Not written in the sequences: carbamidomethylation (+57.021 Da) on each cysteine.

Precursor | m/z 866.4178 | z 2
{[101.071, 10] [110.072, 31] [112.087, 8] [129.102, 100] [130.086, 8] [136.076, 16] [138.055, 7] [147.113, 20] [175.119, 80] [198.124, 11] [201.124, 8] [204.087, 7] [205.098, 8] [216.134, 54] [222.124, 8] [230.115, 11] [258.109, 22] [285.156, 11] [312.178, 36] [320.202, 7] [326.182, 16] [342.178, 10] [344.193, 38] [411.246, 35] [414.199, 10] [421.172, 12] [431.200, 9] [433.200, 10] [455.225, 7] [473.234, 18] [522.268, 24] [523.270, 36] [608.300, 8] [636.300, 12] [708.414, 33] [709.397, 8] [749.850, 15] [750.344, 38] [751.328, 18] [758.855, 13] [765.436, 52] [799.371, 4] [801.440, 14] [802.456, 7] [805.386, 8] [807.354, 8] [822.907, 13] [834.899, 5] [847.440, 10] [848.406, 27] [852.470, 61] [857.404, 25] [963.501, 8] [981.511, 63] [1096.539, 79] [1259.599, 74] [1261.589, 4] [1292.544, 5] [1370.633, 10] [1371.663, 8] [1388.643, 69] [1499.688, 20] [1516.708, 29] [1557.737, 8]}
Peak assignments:
175.119: y1
312.178: y2
411.246: y3
708.414: y6
765.436: y7
852.470: y8
981.511: y9
1096.539: y10
1259.599: y11
1388.643: y12
1516.708: y13
758.855: y13++
822.907: y14++
216.134: b2
344.193: b3
473.234: b4
636.300: b5
751.328: b6
963.501: y9-H2O
1370.633: y12-H2O
1499.688: y13-NH3
749.850: y13-H2O++
750.344: y13-NH3++
198.124: b2-H2O
326.182: b3-H2O
455.225: b4-H2O
608.300: a5
201.124: internal-SI
230.115: internal-QE-CO
258.109: internal-QE
421.172: internal-QEY
101.071: immonium Q
110.072: immonium H
112.087: immonium R-NH3
136.076: immonium Y
Candidate sequences:
- SKQEYDESGPSIVHR: 99%
Chemical formula: C73H114N22O27
Precursor mass error: -0.8 ppm
Bonds covered: 12 of 14

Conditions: Sample organism: Homo sapiens. Experimental condition: material: liver tissue; method: LC-MS/MS, Q Exactive HF. Peptide fragmentation: HCD.